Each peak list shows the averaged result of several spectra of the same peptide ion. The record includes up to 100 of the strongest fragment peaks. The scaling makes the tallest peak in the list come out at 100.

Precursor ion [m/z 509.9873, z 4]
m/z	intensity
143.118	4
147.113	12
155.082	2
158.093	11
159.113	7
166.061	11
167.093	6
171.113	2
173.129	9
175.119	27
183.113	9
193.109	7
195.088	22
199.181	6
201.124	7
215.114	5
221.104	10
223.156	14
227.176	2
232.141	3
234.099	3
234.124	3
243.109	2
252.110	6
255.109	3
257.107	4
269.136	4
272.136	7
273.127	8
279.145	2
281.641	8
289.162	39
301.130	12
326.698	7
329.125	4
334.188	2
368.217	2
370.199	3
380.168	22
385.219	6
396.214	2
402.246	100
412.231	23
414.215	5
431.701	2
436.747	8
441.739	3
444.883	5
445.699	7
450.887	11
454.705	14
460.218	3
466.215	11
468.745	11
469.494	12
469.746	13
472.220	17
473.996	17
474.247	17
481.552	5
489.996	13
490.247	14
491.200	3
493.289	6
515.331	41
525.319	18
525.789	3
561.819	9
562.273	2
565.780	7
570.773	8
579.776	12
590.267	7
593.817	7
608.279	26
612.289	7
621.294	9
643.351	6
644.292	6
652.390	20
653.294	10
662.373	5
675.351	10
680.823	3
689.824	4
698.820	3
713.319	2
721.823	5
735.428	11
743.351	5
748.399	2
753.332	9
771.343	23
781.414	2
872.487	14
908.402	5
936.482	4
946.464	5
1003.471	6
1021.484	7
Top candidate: HGGQEVYH[+79.9663]IHM[+15.9949]HLLGGR (0.99)
Chemical formula: C85H130N29O26PS; Protein's organism: Escherichia coli; Order taken from the database: H1-G2, H8-I9, H10-M11
Peak assignments:
int(LG-CO)	143.118
y1-NH3	158.093
a2	167.093
int(LG)	171.113
y1	175.119
b2	195.088
int(LL-CO)	199.181
y2-NH3	215.114
int(LL)	227.176
y2	232.141
b3-H2O	234.099
int(GGQ)	243.109
b3	252.110
b5^2+	255.109
y3-NH3	272.136
y3	289.162
y6^2+	326.698
b4	380.168
y4-NH3	385.219
y4	402.246
y8-CH4SO^2+	436.747
y8^2+	468.745
b5-H2O	491.200
y5	515.331
b6-H2O	590.267
b6	608.279
y6	652.390
y7-CH4SO	735.428
a7	743.351
b7-H2O	753.332
b7	771.343
y8-CH4SO	872.487
y8	936.482

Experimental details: Species of origin: Escherichia coli. The data were collected using HCD fragmentation.